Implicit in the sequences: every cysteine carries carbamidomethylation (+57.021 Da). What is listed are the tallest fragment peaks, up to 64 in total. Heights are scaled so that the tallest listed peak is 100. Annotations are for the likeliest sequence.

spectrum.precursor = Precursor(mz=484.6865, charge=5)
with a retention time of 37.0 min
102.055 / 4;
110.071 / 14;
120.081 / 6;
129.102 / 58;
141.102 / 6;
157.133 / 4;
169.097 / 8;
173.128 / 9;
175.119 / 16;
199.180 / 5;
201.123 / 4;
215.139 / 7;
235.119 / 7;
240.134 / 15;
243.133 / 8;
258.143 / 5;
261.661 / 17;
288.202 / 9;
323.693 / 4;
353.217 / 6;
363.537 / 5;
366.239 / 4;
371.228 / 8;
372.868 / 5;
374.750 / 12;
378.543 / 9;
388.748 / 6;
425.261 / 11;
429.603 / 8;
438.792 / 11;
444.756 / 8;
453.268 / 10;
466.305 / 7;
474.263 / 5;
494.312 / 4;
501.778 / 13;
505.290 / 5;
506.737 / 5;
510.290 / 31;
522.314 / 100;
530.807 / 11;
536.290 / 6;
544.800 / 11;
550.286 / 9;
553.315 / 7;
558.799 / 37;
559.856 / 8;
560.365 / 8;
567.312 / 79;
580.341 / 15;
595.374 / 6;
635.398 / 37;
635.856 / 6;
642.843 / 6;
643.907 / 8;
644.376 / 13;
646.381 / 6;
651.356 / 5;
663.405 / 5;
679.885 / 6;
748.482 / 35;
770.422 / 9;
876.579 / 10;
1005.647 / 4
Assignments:
ion	m/z
y1	175.12
y2	288.20
y3	425.26
y4	522.31
y4++	261.66
y5	635.40
y6	748.48
y7	876.58
y7++	438.79
y9++	559.86
y10++	595.37
y11++	643.91
y11+++	429.60
b6	663.41
b7++	388.75
b8++	453.27
b9++	510.29
b10++	567.31
b10+++	378.54
b12++	651.36
y4-NH3	505.29
y8-H2O++	494.31
b6-NH3	646.38
b6-NH3++	323.69
b8-NH3++	444.76
b9-NH3++	501.78
b10-NH3++	558.80
b12-NH3++	642.84
int(PA-CO)	141.10
int(PA)	169.10
int(LE-CO)	215.14
int(PH)	235.12
int(EK-H2O)	240.13
int(LE)	243.13
int(EK)	258.14
int(LEK-H2O)	353.22
int(LEK)	371.23
imm(E)	102.06
imm(H)	110.07
Peptide: KAIRGHLENNPALEKLLPHIR (confidence 0.99)
Mods: none | Monoisotopic mass: 2418.3972 Da | Explained intensity: 72% | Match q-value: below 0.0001 | Source protein: Large ribosomal subunit protein uL10 (RPLP0, P05388) | Residues: 63-83 | Precursor neutral mass: 2418.396 Da | Order not shown by the fragments: K1-H6, L13-E14

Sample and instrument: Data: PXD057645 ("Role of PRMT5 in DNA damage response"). The origin of the sample is Homo sapiens. The peptides come from proteins digested with trypsin. Spectra were acquired by HCD fragmentation; the instrument was Orbitrap Exploris 240.